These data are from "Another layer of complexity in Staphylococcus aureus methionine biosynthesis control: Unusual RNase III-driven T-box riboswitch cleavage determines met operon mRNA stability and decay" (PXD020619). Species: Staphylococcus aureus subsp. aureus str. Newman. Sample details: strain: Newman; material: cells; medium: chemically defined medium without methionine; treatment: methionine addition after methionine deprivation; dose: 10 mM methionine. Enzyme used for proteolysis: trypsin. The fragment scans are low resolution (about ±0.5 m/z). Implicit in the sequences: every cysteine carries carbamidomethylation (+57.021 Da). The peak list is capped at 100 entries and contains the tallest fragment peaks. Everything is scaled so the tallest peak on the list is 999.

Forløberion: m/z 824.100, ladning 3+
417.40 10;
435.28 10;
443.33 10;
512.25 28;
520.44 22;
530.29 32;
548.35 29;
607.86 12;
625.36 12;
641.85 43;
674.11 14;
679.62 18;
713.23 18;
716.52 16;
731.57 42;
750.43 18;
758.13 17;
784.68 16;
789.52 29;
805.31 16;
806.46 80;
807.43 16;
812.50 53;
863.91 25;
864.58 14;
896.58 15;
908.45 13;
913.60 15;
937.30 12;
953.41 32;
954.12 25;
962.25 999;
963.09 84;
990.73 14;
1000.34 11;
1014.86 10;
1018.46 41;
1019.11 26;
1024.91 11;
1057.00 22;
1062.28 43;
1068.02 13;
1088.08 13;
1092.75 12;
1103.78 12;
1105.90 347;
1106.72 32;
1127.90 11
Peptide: SENTNATLFGAMMALLGSLLLFR
Confidence: 90%
Modified residues: none
Elemental formula: C110H180N28O32S2
Matched intensity: 46%
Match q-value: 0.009
Precursor neutral mass: 2469.278 Da
Labelled peaks: 530.29 [y4-H2O], 548.35 [y4], 731.57 [y6-NH3], 962.25 [b19²⁺]